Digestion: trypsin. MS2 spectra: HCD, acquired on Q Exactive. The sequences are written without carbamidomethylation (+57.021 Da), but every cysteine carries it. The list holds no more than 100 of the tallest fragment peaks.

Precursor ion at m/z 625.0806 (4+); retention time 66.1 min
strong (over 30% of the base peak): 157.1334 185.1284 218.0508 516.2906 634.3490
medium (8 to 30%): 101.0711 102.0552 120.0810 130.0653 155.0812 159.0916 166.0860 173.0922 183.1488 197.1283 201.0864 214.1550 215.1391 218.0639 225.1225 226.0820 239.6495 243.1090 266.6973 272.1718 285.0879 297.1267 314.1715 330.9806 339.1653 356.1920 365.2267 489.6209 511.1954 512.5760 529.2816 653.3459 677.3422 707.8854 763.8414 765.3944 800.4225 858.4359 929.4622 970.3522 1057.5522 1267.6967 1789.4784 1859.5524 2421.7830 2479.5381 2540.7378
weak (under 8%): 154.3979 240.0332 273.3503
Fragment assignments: y2 at 272.1718, y4 at 516.2906, y5 at 653.3459, y6 at 800.4225, y7 at 929.4622, y8 at 1057.5522, y8^2 at 529.2816, y10 at 1267.6967, y10^2 at 634.3490, y11^2 at 707.8854, y12^2 at 765.3944, y13^2 at 858.4359, b2 at 185.1284, b3 at 314.1715, a2 at 157.1334, internal NQ at 243.1090, internal LNQ at 356.1920, Imm-Q at 101.0711, Imm-E at 102.0552, Imm-F at 120.0810, Imm-W at 159.0916
Plausible peptides: {"AIELNQIWDFPIKEFHPFPR": "high"}
Modifications: none; Theoretical neutral mass: 2496.2954 Da; Error: -0.8 ppm; Share of listed intensity explained: 53%; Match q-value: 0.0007; Residues whose order the peaks leave open: A1-I2, L4-I7, P11-I12, P17-F18, P19-R20